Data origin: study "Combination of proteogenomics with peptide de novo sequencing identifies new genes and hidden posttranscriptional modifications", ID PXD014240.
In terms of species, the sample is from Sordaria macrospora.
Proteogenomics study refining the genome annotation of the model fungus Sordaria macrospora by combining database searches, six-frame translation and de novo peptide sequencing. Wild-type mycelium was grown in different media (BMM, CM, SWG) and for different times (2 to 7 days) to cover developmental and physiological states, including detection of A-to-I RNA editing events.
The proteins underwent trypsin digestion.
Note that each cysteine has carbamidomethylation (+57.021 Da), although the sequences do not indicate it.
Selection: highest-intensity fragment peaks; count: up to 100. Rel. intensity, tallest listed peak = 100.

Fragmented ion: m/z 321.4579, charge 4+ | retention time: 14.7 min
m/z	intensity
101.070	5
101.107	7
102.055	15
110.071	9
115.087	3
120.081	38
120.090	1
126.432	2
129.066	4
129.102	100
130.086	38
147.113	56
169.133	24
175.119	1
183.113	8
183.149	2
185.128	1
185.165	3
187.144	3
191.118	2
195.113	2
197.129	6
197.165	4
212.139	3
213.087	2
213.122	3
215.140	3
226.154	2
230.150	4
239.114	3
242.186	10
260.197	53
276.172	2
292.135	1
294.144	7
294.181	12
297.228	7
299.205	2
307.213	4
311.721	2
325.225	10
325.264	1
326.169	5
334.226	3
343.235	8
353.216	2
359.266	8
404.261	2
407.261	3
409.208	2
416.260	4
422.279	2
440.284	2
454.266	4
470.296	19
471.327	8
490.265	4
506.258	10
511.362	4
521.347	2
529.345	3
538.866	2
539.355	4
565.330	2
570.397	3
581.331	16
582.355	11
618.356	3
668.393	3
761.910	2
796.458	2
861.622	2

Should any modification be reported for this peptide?
Modifications to report: none.

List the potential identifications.
KTLKPVEQVLK (99%)

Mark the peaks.
y1: 147.113
y2: 260.197
y3: 359.266
b2: 230.150
b3: 343.235
b4: 471.327
b6++: 334.226
y1-H2O: 129.102
y1-NH3: 130.086
y2-H2O: 242.186
y4-NH3: 470.296
b2-H2O: 212.139
b2-NH3: 213.122
b3-H2O: 325.225
b8-NH3++: 454.266
a1: 101.107
internal-PVE: 326.169
internal-TLKP: 440.284
Q immonium: 101.070
E immonium: 102.055

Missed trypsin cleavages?
1 found, after K1.

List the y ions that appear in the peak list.
y1, y2 and y3.

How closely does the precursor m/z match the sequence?
Against the calculated m/z of 321.4578, the error is +0.4 ppm.

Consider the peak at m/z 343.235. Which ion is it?
What appears at m/z 343.235 is b3, namely the first 3 residues (KTL), charge 1+.